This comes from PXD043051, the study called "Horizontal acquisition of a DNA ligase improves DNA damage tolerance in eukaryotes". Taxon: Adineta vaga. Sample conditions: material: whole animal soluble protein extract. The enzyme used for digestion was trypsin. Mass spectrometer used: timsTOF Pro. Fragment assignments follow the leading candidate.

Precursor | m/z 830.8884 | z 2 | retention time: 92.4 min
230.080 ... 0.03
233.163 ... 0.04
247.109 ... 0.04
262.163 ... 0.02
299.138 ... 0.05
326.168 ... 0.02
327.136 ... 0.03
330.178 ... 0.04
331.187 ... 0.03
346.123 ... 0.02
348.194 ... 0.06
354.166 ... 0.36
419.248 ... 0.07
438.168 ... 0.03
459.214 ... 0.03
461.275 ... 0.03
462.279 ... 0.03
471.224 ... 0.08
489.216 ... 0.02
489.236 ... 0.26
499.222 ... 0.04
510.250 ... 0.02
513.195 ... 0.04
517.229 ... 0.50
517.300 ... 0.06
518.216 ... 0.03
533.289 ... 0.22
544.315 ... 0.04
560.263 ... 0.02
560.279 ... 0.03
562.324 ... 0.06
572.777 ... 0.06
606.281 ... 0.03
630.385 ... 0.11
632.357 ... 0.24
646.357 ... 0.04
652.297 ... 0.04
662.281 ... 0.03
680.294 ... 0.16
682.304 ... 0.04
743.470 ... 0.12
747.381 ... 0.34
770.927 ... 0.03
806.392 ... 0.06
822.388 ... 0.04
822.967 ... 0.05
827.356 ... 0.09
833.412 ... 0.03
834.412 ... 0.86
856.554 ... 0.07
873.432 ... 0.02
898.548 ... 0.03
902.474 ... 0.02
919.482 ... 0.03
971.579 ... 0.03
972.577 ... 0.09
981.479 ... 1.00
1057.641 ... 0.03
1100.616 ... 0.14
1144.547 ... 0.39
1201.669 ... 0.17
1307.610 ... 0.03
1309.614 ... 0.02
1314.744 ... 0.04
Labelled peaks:
- y3 +MLR, 419.248
- y4 +N, 533.289
- y5 +V, 632.357
- y6 +D, 747.381
- y7 +S, 834.412
- y8 +F, 981.479
- y9 +Y, 1144.547
- y9^2, 572.777
- y10 +Y, 1307.610
- b3 +[Gln->pyro-Glu]-QIE, 354.166
- b4 +Y, 517.229
- b5 +Y, 680.294
- b6 +F, 827.356
- b4-H2O, 499.222
- b5-H2O, 662.281
- a3, 326.168
- a4, 489.236
- a5, 652.297
- YY-CO internal, 299.138
- YY internal, 327.136
- YFSD internal, 513.195
Interpretation: [Gln->pyro-Glu]-QIEYYFSDVNMLR
Conf.: 0.99
PTMs: cyclisation to pyroglutamate on the N-terminus; Formula: C76H109N17O23S; Monoisotopic mass: 1659.7603 Da; Mass error: +1.2 ppm; Intensity explained: 70%; Bond coverage: 8 of 12; Measured neutral mass: 1659.762 Da